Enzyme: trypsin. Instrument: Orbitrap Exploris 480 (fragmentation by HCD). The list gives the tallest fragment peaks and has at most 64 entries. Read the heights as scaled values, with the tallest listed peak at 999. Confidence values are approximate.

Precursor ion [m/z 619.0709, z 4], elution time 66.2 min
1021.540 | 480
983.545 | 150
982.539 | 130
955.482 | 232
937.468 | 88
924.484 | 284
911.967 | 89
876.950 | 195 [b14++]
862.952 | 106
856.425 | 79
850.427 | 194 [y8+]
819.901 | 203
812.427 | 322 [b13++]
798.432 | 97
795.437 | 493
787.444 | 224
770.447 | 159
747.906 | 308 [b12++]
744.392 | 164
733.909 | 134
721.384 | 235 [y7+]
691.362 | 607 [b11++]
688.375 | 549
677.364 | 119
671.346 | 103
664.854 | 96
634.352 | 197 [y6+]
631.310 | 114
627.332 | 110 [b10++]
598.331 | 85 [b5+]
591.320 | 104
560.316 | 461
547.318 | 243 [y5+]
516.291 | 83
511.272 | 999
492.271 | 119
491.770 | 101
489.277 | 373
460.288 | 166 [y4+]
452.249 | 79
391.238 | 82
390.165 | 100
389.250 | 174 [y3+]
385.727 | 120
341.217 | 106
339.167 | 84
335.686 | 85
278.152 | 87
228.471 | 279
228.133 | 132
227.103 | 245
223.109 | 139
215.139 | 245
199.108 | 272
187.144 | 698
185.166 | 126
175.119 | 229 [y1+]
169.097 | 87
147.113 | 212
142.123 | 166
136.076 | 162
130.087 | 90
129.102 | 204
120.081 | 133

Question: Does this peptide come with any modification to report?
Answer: No reportable modification.

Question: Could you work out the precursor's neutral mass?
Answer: 2472.254 Da [(m/z − 1.00728) × 4].

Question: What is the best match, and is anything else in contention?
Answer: {"QRAELEELRQQLEESSSALTR": "99%"}

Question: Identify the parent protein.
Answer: Centrosomal protein of 131 kDa (CEP131, Q9UPN4), residues 814 to 834.